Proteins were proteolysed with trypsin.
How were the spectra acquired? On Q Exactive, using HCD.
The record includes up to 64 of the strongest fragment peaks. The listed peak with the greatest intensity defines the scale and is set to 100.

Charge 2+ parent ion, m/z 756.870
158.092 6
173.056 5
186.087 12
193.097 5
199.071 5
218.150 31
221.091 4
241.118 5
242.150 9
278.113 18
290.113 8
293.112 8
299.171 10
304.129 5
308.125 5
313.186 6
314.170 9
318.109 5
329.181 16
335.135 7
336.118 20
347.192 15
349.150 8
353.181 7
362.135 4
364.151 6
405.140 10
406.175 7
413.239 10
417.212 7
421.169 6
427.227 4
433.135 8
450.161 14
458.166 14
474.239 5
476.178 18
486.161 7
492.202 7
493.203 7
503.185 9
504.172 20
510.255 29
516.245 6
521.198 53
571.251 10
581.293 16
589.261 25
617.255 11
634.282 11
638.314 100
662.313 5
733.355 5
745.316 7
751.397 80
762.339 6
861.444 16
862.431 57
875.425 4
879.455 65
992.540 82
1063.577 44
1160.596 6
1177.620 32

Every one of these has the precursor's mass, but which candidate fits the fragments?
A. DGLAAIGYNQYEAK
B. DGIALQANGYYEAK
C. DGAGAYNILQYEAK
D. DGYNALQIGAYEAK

Answer: D (DGYNALQIGAYEAK). Count of matched b and y ions: 6 for A, 4 for B, 8 for C and 17 for D.

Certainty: very strong, 99%
Peak identities:
| m/z | ion |
|---|---|
| 158.092 | internal NA-CO |
| 173.056 | b2 |
| 186.087 | internal NA |
| 193.097 | internal GY-CO |
| 218.150 | y2 |
| 221.091 | internal GY |
| 242.150 | internal LQ |
| 278.113 | internal YN |
| 293.112 | internal YE |
| 299.171 | internal NAL |
| 308.125 | a3 |
| 313.186 | internal ALQ |
| 318.109 | b3-H2O |
| 329.181 | y3-H2O |
| 335.135 | internal GYN |
| 336.118 | b3 |
| 347.192 | y3 |
| 349.150 | internal YNA |
| 364.151 | internal AYE |
| 406.175 | internal GYNA |
| 421.169 | internal GAYE |
| 427.227 | internal NALQ |
| 433.135 | b4-NH3 |
| 450.161 | b4 |
| 493.203 | a5 |
| 503.185 | b5-H2O |
| 504.172 | b5-NH3 |
| 510.255 | y4 |
| 521.198 | b5 |
| 581.293 | y5 |
| 617.255 | b6-NH3 |
| 634.282 | b6 |
| 638.314 | y6 |
| 745.316 | b7-NH3 |
| 751.397 | y7 |
| 762.339 | b7 |
| 861.444 | y8-H2O |
| 862.431 | y8-NH3 |
| 875.425 | b8 |
| 879.455 | y8 |
| 992.540 | y9 |
| 1063.577 | y10 |
| 1160.596 | y11-NH3 |
| 1177.620 | y11 |